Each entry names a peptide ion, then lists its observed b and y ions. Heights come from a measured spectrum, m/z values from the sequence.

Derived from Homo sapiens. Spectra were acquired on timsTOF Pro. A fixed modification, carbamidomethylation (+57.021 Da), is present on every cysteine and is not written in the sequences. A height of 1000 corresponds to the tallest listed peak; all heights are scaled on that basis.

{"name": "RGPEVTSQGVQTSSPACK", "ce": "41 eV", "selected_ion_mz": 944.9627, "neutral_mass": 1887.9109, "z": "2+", "data": {"440.225": [361, "b4+"], "475.233": [1000, "y4+"], "539.294": [206, "b5+"], "562.265": [289, "y5+"], "640.341": [268, "b6+"], "649.297": [320, "y6+"], "727.373": [495, "b7+"], "750.345": [247, "y7+"], "855.432": [113, "b8+"], "878.404": [557, "y8+"], "977.472": [752, "y9+"], "1011.522": [103, "b10+"], "1139.580": [206, "b11+"], "1327.660": [134, "b13+"], "1414.692": [268, "b14+"], "1582.782": [124, "b16+"]}}

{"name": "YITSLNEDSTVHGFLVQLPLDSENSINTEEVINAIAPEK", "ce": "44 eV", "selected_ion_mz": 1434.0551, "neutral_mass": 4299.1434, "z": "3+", "data": {"373.208": [390, "y3+"], "444.245": [568, "y4+"], "557.329": [102, "y5+"], "628.366": [220, "y6+"], "742.409": [305, "y7+"], "839.410": [220, "b15++"], "855.493": [203, "y8+"], "936.431": [347, "b8+"], "952.973": [500, "b17++"], "954.562": [178, "y9+"], "1009.515": [1000, "b18++"], "1083.604": [110, "y10+"], "1142.071": [186, "y21++"], "1223.579": [466, "b11+"], "1262.642": [602, "y23++"], "1337.156": [500, "b24++"], "1360.638": [424, "b12+"], "1368.719": [93, "y25++"], "1380.672": [178, "b25++"], "1437.214": [102, "b26++"], "1442.253": [424, "y26++"]}}

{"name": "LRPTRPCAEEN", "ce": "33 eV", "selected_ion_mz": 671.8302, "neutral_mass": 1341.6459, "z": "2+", "data": {"262.103": [543, "y2+"], "270.192": [1000, "b2+"], "462.183": [786, "y4+"], "624.394": [600, "b5+"], "719.266": [643, "y6+"], "1073.468": [886, "y9+"]}}

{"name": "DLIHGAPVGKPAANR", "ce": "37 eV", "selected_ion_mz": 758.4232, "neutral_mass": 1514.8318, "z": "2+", "data": {"360.199": [1000, "y3+"], "479.261": [985, "b4+"], "528.289": [735, "y5+"], "536.283": [397, "b5+"], "607.320": [897, "b6+"], "713.405": [647, "y7+"], "909.526": [353, "y9+"], "980.564": [323, "y10+"], "988.557": [309, "b10+"], "1037.585": [838, "y11+"], "1174.644": [559, "y12+"]}}

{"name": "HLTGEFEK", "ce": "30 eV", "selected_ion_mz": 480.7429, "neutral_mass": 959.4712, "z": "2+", "data": {"251.150": [523, "b2+"], "276.155": [338, "y2+"], "352.198": [252, "b3+"], "409.219": [245, "b4+"], "423.224": [404, "y3+"], "538.262": [1000, "b5+"], "552.266": [361, "y4+"], "609.288": [225, "y5+"], "685.330": [33, "b6+"], "710.336": [781, "y6+"], "814.373": [79, "b7+"], "823.420": [212, "y7+"]}}

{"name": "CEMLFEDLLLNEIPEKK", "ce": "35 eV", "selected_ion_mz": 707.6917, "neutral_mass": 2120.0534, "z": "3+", "data": {"275.208": [138, "y2+"], "290.081": [212, "b2+"], "404.250": [312, "y3+"], "421.121": [149, "b3+"], "429.240": [290, "y7++"], "501.303": [1000, "y4+"], "534.205": [286, "b4+"], "598.866": [41, "y10++"], "614.387": [126, "y5+"], "656.380": [271, "y11++"], "681.273": [167, "b5+"], "720.901": [182, "y12++"], "743.430": [257, "y6+"], "794.435": [160, "y13++"], "810.316": [230, "b6+"], "850.977": [37, "y14++"], "857.473": [238, "y7+"], "916.497": [204, "y15++"], "925.343": [327, "b7+"], "970.557": [167, "y8+"], "981.019": [216, "y16++"], "1038.427": [171, "b8+"], "1196.725": [286, "y10+"], "1264.595": [100, "b10+"]}}

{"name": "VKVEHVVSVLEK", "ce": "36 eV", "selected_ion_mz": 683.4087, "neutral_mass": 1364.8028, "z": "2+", "data": {"228.171": [610, "b2+"], "276.155": [216, "y2+"], "327.239": [585, "b3+"], "389.239": [381, "y3+"], "456.282": [55, "b4+"], "488.308": [144, "y4+"], "575.340": [648, "y5+"], "593.341": [500, "b5+"], "674.408": [1000, "y6+"], "692.409": [339, "b6+"], "773.477": [775, "y7+"], "791.477": [97, "b7+"], "878.509": [97, "b8+"], "910.536": [390, "y8+"], "977.578": [102, "b9+"], "1039.578": [394, "y9+"], "1090.662": [229, "b10+"], "1138.647": [191, "y10+"], "1219.704": [47, "b11+"]}}

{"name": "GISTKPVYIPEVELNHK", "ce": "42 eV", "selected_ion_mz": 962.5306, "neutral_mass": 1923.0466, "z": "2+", "data": {"258.145": [636, "b3+"], "359.193": [894, "b4+"], "487.287": [849, "b5+"], "511.299": [318, "y4+"], "584.340": [818, "b6+"], "640.341": [151, "y5+"], "683.409": [924, "b7+"], "739.410": [455, "y6+"], "846.472": [500, "b8+"], "959.556": [591, "b9+"], "965.505": [788, "y8+"], "1078.589": [151, "y9+"], "1241.652": [1000, "y10+"], "1437.774": [364, "y12+"]}}

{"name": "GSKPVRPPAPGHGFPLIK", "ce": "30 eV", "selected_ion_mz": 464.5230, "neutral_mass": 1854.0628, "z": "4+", "data": {"260.197": [466, "y2+"], "361.719": [670, "b7++"], "373.281": [835, "y3+"], "406.245": [272, "y7++"], "410.245": [689, "b8++"], "445.764": [971, "b9++"], "470.334": [1000, "y4+"], "483.282": [301, "y9++"], "494.290": [117, "b10++"], "518.801": [427, "y10++"], "522.801": [893, "b11++"], "591.331": [728, "b12++"], "619.841": [583, "b13++"], "625.378": [107, "b6+"], "674.424": [233, "y6+"], "693.375": [952, "b14++"], "693.904": [107, "y13++"], "868.504": [398, "y8+"], "890.521": [359, "b9+"], "899.528": [117, "y17++"], "965.557": [214, "y9+"], "1044.595": [136, "b11+"], "1181.654": [97, "b12+"]}}

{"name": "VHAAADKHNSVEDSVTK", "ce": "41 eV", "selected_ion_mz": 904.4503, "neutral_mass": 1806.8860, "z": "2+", "data": {"237.135": [261, "b2+"], "308.172": [784, "b3+"], "347.229": [614, "y3+"], "379.209": [670, "b4+"], "434.261": [545, "y4+"], "450.246": [1000, "b5+"], "549.288": [739, "y5+"], "565.273": [534, "b6+"], "678.330": [227, "y6+"], "693.368": [489, "b7+"], "777.399": [398, "y7+"], "864.431": [636, "y8+"], "944.470": [455, "b9+"], "978.474": [500, "y9+"], "1115.533": [386, "y10+"], "1243.628": [261, "y11+"], "1374.640": [125, "b13+"], "1429.692": [284, "y13+"], "1500.729": [636, "y14+"]}}

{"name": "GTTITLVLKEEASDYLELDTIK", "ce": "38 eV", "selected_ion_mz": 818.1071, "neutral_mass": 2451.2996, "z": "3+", "data": {"260.124": [761, "b3+"], "361.245": [614, "y3+"], "373.208": [795, "b4+"], "474.256": [477, "b5+"], "476.271": [284, "y4+"], "587.340": [557, "b6+"], "589.356": [750, "y5+"], "686.408": [409, "b7+"], "718.398": [818, "y6+"], "729.888": [443, "b14++"], "763.367": [125, "y13++"], "811.420": [591, "b15++"], "827.415": [614, "y14++"], "831.482": [273, "y7+"], "867.962": [318, "b16++"], "883.957": [432, "y15++"], "932.483": [489, "b17++"], "933.491": [1000, "y16++"], "990.033": [443, "y17++"], "994.546": [534, "y8+"], "1040.557": [545, "y18++"], "1046.538": [466, "b19++"], "1056.630": [455, "b10+"], "1097.099": [250, "y19++"], "1109.573": [693, "y9+"], "1147.623": [443, "y20++"], "1185.672": [295, "b11+"], "1196.604": [125, "y10+"], "1396.684": [500, "y12+"]}}